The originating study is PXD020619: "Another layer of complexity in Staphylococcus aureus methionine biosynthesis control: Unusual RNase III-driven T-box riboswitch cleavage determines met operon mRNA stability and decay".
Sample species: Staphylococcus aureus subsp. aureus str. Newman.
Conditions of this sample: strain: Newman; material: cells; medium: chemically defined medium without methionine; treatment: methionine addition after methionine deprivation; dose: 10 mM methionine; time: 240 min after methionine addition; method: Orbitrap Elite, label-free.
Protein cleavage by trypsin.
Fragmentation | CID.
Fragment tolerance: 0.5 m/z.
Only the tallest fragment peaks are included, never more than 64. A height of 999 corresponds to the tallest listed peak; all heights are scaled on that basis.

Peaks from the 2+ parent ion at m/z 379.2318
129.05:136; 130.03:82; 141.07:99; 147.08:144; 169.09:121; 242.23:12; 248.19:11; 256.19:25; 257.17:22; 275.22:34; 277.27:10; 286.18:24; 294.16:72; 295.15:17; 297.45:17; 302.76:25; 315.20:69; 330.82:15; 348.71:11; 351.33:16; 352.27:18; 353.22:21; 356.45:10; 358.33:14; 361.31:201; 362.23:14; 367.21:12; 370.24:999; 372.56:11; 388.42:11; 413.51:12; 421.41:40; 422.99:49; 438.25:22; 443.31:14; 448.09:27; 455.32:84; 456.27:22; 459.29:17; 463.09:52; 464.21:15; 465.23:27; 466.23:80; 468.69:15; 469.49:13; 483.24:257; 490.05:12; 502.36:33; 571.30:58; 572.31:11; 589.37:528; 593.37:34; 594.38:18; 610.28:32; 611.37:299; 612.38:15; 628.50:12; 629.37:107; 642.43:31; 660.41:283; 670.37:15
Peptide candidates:
1. PASNIKK (very strong)
Mods: none
Elemental formula: C33H60N10O10
Intensity explained: 49%
Backbone bonds with an ion: 5 of 6
Protein: Small ribosomal subunit protein uS8 (rpsH, A6QJ78)
Residues: 28-34
Organism: Staphylococcus aureus
Cleavage: one end was not made by the enzyme
Peaks accounted for: {"y5": 589.37, "b6": 611.37, "y6": 660.41, "b5": 483.24, "y1": 147.08, "y1-H2O": 129.05, "b2": 169.09, "a2": 141.07, "b5-NH3": 466.23, "y5-H2O": 571.30, "b6-H2O": 593.37, "y2": 275.22, "y4": 502.36, "y6-H2O": 642.43, "b5-H2O": 465.23, "b3": 256.19, "b4-NH3": 353.22, "b6 isotope": 612.38}